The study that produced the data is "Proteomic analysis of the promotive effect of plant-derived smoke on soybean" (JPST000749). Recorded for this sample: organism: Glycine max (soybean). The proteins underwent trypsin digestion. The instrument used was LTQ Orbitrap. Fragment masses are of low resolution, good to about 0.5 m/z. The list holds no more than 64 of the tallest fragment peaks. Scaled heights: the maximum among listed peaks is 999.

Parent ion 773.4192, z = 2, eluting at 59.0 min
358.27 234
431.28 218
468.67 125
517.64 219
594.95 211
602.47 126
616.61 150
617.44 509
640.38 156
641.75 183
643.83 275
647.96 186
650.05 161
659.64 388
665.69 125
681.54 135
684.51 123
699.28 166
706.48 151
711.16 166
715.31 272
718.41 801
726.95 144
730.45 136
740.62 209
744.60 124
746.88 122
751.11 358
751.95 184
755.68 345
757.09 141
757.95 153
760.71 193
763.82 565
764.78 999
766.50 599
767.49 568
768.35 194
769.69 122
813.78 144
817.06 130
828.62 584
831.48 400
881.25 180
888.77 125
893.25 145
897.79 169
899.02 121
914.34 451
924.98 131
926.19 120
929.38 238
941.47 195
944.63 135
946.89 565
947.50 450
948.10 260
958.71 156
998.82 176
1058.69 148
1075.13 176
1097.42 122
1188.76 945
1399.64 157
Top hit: LDEPFLLTWNGIK
Estimated probability: 0.98
Modifications: none
Molecular formula: C74H112N16O20
Share of listed intensity explained: 37%
Order not shown by the fragments: L1-D2, P4-F5, N10-I12
Peaks accounted for: b3 358.27, y4 431.28, y10 2+ 594.95, b5 602.47, y5 617.44, y11 2+ 659.64, b6 715.31, y6 718.41, p-H2O 2+ 764.78, b7 828.62, y7 831.48, b8 929.38, y8 944.63, y10 1188.76, b12 1399.64